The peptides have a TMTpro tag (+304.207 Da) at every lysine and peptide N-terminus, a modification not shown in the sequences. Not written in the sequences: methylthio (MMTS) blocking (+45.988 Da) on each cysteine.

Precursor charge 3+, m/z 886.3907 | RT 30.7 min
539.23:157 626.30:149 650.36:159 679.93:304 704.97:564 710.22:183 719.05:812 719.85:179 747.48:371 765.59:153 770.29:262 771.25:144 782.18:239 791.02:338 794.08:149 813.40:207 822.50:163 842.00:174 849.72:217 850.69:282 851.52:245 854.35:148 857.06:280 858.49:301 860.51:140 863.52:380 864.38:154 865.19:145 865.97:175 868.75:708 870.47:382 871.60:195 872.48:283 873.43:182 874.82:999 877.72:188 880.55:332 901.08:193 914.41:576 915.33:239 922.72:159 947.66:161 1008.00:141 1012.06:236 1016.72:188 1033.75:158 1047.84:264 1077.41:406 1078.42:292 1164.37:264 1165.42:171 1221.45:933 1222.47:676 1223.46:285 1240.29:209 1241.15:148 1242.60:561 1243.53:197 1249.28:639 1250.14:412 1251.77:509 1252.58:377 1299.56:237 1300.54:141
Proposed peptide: SGGGSYGSGGGGGGHGSYGSGSSSGGYR
Probability correct: 99%
Other possibilities: n/a
Modifications: only the fixed ones; Formula: C101[13C]7H158N34[15N]2O43; Theoretical neutral mass: 2656.1459 Da; Precursor error: +1.6 ppm; Intensity explained: 50%; Cleavages seen: 16 of 27; Protein: Keratin, type II cytoskeletal 1 (KRT1, P04264); Protein positions: 561-588; Taxon: Homo sapiens; Observed mass: 2656.150 Da; Termini: one end was not made by the enzyme
Peaks accounted for: y5 (539.23), y6 (626.30), y8 (770.29), y10 (914.41), y11 (1077.41), y12 (1164.37), y13 (1221.45), y14^2 (679.93), y17^2 (765.59), y18^2 (794.08), y19^2 (822.50), y24^2 (1047.84), b5 (650.36), b6 (813.40), b7 (870.47), b14 (1299.56), b15^2 (719.05), b16^2 (747.48), b17^2 (791.02), b18^2 (872.48), b19^2 (901.08), b22^2 (1016.72), b18-H2O^2 (863.52), parent-H2O^3 (880.55), y8 13C (771.25), b7 13C (871.60), y10 13C (915.33), y11 13C (1078.42), y12 13C (1165.42), y13 13C (1222.47), b14 13C (1300.54)

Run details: The sample originates from Homo sapiens. Sample details: strain: neuroblastoma cell line expressing inducible ALK-BirA*; material: cells; extract: streptavidin pull-down of biotinylated proteins. The digest was prepared with trypsin. Instrument and fragmentation method: Orbitrap Fusion Lumos, CID. Fragment m/z values are accurate only to about 0.5.